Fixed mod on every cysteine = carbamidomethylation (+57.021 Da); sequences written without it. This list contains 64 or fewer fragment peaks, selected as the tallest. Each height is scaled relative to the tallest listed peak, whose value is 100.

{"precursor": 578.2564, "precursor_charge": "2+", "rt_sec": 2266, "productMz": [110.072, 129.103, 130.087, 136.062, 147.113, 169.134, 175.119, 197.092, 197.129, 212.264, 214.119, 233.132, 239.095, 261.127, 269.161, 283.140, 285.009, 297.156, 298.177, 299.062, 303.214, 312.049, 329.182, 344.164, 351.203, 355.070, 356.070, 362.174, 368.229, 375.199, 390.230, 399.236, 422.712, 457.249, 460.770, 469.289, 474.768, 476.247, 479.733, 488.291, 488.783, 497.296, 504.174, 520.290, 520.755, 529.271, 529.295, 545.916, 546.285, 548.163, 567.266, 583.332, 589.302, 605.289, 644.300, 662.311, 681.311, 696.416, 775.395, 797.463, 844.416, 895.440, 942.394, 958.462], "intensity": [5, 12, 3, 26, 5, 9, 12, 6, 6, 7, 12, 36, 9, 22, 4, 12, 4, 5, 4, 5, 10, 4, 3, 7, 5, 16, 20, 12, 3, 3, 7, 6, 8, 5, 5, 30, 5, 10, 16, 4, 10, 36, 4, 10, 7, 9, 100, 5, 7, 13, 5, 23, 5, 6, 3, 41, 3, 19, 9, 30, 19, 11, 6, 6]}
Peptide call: VNS[Phospho]LGETAER [99%]
Mods: phosphorylation on S3
Molecular formula: C43H75N14O21P
Calculated mass: 1154.4969 Da
Precursor error: +1.2 ppm
Share of listed intensity explained: 23%
Backbone bonds with an ion: 7 of 9
From protein: Spectrin alpha chain, non-erythrocytic 1 (SPTAN1, Q13813)
Position in protein: 1289-1298
Protein's organism: Homo sapiens
Observed mass: 1154.498 Da
Stretches of unproven order: V1-N2, A8-E9
Annotated peaks: 175.12 y1 | 197.09 b2-NH3 | 214.12 b2 | 283.14 b3-H3PO4 | 375.20 y3 | 422.71 y8-H3PO4 2+ | 476.25 y4 | 479.73 y9-H3PO4 2+ | 529.27 prec-H3PO4 2+ | 605.29 y5 | 644.30 y6-H2O | 662.31 y6 | 775.40 y7 | 844.42 y8-H3PO4 | 942.39 y8 | 958.46 y9-H3PO4

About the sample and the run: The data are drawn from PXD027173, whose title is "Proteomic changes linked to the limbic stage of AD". Sample from Homo sapiens. Proteolytic enzyme: trypsin. Instrument = Q Exactive HF; fragmentation = HCD.